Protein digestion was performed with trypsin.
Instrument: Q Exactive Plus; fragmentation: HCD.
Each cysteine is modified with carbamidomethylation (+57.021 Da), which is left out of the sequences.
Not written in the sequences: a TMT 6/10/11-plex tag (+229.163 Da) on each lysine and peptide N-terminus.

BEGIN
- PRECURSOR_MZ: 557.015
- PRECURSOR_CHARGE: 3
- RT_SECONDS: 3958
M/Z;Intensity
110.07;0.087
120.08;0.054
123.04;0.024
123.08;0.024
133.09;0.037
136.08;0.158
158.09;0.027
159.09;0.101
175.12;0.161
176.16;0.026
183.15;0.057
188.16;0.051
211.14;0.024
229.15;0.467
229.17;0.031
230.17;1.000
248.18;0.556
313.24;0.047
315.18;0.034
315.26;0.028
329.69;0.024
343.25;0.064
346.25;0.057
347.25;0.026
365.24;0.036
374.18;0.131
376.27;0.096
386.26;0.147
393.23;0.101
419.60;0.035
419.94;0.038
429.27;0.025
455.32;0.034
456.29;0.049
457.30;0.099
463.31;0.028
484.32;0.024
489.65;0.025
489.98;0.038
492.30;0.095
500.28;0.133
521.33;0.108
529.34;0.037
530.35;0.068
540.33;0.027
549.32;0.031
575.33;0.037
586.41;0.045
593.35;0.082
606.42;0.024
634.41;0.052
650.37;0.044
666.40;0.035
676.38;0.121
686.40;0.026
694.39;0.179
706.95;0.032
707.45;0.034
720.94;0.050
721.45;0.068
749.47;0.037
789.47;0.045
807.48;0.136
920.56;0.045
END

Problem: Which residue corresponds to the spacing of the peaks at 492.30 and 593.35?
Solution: Observed difference: 101.05. Matching residue: threonine (T). Residue mass: 101.05.

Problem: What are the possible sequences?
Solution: YVTTLLYKPI (0.99)

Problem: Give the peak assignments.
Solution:
136.08  Imm-Y
211.14  y2-18
229.15  y2
230.17  cleaved tag
365.24  a1
393.23  b1
429.27  internal TTLL
492.30  b2
575.33  b3-18
586.41  y3
593.35  b3
634.41  internal LYK
666.40  a4
676.38  b4-18
694.39  b4
720.94  b8^2
721.45  b8^2 iso1
749.47  y4
789.47  b5-18
807.48  b5
920.56  b6

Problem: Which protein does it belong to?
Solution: 5'-AMP-activated protein kinase subunit beta-1 (Prkab1, Q9R078), residues 261 to 270 (shared; other genes: 1).

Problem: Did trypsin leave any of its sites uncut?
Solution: None.

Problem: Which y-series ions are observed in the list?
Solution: y2, y3 and y4.